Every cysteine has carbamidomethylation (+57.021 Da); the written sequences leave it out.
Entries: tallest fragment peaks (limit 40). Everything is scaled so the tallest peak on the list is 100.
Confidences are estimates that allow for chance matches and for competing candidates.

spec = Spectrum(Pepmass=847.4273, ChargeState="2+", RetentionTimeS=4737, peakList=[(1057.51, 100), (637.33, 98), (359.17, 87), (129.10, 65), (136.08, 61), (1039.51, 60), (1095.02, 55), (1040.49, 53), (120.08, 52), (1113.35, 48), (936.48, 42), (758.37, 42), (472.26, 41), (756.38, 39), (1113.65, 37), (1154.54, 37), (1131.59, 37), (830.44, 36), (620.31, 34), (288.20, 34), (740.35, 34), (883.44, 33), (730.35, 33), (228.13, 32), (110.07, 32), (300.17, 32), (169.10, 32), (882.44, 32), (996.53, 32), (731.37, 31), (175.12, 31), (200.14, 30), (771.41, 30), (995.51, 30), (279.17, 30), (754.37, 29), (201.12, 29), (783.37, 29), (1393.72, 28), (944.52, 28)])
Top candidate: QKVEGSEPTTPFNLF (60%)
Assigned peaks: 279.17 -> y2, 637.33 -> y5, 936.48 -> y8, 758.37 -> b7, 1057.51 -> b10, 620.31 -> y5-NH3, 740.35 -> b7-H2O, 1039.51 -> b10-H2O, 1040.49 -> b10-NH3, 359.17 -> int. PFN, 472.26 -> int. PFNL, 120.08 -> immonium F

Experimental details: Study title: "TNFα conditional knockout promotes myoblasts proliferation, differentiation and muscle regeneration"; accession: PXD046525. Material from Mus musculus was analysed. The study asks how loss of TNFα in muscle affects myoblast differentiation and which proteins in the TNFα pathway change. Primary myoblasts from floxed control and TNFα conditional knockout mice were differentiated for 2 days, and their nuclear and cytoplasmic proteins were profiled separately. Peptides were produced with trypsin as the protease. MS instrument: Orbitrap Exploris 480 | fragmentation: HCD.